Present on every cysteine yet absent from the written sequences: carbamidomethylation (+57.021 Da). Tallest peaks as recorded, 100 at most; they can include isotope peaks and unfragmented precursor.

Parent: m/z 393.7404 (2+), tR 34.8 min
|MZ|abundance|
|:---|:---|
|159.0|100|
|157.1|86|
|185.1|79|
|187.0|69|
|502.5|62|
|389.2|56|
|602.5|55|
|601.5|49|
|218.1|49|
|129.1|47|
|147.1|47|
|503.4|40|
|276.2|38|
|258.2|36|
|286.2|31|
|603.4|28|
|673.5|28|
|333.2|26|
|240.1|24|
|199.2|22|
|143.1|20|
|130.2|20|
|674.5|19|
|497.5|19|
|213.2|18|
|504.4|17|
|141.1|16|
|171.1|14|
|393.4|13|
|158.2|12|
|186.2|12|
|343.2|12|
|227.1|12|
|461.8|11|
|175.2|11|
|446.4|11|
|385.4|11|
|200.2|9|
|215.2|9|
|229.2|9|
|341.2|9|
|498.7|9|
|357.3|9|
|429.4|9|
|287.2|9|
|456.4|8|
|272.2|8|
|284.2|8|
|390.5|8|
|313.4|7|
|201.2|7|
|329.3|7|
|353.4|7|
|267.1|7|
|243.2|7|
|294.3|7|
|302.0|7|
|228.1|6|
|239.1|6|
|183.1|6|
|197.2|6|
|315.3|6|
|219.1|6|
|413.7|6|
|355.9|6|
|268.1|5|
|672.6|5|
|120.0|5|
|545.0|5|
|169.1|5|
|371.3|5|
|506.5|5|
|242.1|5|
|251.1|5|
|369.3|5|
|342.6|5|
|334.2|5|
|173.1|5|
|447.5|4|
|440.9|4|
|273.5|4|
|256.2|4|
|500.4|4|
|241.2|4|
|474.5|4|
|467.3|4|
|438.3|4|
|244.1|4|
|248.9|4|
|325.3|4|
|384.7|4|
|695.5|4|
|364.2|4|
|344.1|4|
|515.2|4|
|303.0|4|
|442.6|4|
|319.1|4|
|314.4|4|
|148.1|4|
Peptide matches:
1. IAVGIDAK (0.99)
Chemical formula: C35H63N9O11
Precursor error: +2.0 ppm
Explained intensity: 30%
Bond coverage: 7 of 7
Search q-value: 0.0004
From protein: 1-(5-phosphoribosyl)-5-[(5-phosphoribosylamino)methylideneamino] imidazole-4-carboxamide isomerase (hisA, A0A1S1P8S8)
Protein positions: 124-131
Species: Methylorubrum extorquens
Observed mass: 785.466 Da
Stretches of unproven order: none
Annotated peaks:
y1-H2O+ 129.1
y1+ 147.1
a2+ 157.1
b2+ 185.1
y2+ 218.1
a3+ 256.2
b3+ 284.2
y3+ 333.2
b4+ 341.2
y4+ 446.4
y4+ 13C 447.5
y6+ 602.5
y6+ 13C 603.4
y7+ 673.5

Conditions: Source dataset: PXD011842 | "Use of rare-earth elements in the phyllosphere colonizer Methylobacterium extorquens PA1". The analysed material came from Methylorubrum extorquens PA1. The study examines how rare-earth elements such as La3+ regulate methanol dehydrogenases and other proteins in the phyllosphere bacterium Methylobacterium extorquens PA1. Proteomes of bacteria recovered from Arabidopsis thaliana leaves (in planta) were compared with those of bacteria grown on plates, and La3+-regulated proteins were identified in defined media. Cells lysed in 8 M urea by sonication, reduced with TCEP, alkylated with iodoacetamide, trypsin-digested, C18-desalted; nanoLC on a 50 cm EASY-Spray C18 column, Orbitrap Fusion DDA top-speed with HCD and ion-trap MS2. Conditions of this sample: strain: PA1; material: bacterial cells. enzyme=trypsin. Run on Orbitrap Fusion, fragmented with HCD. Fragment masses are of low resolution, good to about 0.5 m/z.